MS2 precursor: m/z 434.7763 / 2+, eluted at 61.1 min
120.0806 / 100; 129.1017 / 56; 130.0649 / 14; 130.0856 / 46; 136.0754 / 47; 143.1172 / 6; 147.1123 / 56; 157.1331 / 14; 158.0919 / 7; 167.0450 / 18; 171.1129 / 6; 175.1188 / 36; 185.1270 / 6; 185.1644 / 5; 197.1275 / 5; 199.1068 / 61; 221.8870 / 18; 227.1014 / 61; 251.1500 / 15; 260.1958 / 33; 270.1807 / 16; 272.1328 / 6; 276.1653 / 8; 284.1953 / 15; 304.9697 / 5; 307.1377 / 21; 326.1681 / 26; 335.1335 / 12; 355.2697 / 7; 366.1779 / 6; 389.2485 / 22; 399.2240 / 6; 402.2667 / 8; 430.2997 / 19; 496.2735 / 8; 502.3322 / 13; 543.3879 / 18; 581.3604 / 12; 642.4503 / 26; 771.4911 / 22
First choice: PEVLGLLK [99%]
Monoisotopic mass: 867.5430 Da
Precursor error: -5.6 ppm
Backbone bonds with an ion: 7 of 7
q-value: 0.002
Taxon: Mus musculus
Peptide ends: one end was not made by the enzyme
Residues whose order the peaks leave open: none
Peak labels:
* 199.1068 = a2
* 227.1014 = b2
* 147.1123 = y1
* 129.1017 = y1-H2O
* 130.0856 = y1-NH3
* 260.1958 = y2
* 326.1681 = b3
* 642.4503 = y6
* 771.4911 = y7
* 430.2997 = y4
* 543.3879 = y5
* 270.1807 = internal VLG
* 284.1953 = internal LGL
* 496.2735 = b5
* 355.2697 = y3-H2O
* 171.1129 = internal LG
* 399.2240 = internal EVLG
* 143.1172 = internal LG-CO

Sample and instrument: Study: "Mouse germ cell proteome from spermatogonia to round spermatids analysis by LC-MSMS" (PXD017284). organism=Mus musculus. Sample conditions: material: male germ cells; fraction: fraction 4. Protease: trypsin. Run on Q Exactive HF, fragmented with HCD.